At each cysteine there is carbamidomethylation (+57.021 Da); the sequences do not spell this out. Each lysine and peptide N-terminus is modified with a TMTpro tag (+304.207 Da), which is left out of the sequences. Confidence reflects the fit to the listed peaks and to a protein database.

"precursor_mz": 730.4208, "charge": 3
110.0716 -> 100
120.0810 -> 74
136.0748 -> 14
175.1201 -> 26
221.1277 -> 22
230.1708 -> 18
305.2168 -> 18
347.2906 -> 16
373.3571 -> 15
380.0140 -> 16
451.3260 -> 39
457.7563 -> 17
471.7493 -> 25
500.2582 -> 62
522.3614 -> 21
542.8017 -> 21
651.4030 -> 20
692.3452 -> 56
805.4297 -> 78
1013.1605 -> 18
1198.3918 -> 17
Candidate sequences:
#1 EEELHGILAELEAK (99%)
Modifications: only the fixed ones
Elemental formula: C85[13C]14H163N19[15N]4O31
Monoisotopic mass: 2188.2236 Da
Cleavages seen: 7 of 13
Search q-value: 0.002
Taxon: Mus musculus
Neutral mass: 2188.241 Da
Ion assignments: 451.3260: y1, 522.3614: y2, 651.4030: y3, 692.3452: b3, 805.4297: b4, 471.7493: b5++, 500.2582: b6++, 110.0716: Imm-H, 305.2168: tag ion

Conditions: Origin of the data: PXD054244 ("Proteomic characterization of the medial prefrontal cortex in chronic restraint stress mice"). The sample was prepared from Mus musculus. Sample conditions: material: medial prefrontal cortex. Proteolysis: trypsin. MS instrument: Orbitrap Fusion Lumos.